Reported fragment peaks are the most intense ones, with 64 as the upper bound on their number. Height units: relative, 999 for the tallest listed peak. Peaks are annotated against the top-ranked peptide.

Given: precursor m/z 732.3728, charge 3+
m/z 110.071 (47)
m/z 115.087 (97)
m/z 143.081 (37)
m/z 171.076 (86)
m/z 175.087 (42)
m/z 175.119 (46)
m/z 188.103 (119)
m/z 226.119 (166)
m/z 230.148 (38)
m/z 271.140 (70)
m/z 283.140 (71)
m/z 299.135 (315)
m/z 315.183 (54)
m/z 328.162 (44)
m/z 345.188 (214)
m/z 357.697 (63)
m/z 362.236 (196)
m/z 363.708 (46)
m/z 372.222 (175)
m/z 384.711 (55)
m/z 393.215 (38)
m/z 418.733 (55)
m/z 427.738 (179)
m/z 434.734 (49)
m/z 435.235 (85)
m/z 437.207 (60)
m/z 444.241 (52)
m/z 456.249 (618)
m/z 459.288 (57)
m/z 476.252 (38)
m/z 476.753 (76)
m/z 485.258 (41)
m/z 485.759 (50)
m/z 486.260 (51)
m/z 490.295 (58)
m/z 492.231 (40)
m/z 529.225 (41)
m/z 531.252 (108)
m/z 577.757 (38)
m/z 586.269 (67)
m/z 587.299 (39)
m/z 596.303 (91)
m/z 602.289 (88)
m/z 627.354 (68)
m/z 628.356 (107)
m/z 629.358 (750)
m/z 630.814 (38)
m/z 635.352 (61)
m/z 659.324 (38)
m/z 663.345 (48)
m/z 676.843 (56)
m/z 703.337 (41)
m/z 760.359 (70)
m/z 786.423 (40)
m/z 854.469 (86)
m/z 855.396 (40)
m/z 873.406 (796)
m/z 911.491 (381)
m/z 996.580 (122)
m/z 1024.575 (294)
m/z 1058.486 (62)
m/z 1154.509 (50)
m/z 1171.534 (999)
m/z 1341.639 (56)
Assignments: 143.08: internal-P(+15.99)G-CO; 171.08: internal-P(+15.99)G; 175.12: y1; 226.12: internal-PQ; 283.14: internal-GPQ; 299.14: internal-P(+15.99)GQ; 328.16: y3-NH3; 345.19: y3; 362.24: b1; 437.21: y9^2+; 459.29: b2; 492.23: y10-H2O^2+; 529.23: internal-P(+15.99)GTAGE; 531.25: y5; 577.76: y12-NH3^2+; 586.27: y12^2+; 602.29: y6; 629.36: b4; 703.34: y7; 760.36: y8; 854.47: b6; 855.40: y9-H2O; 873.41: y9; 911.49: b7; 996.58: a8; 1024.58: b8; 1058.49: y11; 1154.51: y12-NH3; 1171.53: y12; 1341.64: y14
Shortlist:
1) (+304.21)-GPP(+15.99)GPQGLP(+15.99)GQP(+15.99)GTAGEP(+15.99)GR | 75%
Precursor neutral mass: 2194.097 Da

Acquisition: The sample was obtained from Mus musculus. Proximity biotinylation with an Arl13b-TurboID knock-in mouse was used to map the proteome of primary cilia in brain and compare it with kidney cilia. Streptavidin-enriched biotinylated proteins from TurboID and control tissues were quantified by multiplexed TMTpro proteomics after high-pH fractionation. Sample conditions: extract: streptavidin-enriched biotinylated proteins; fraction: fraction 5. Enzymatic digestion was performed using trypsin. Method used for fragmentation: HCD.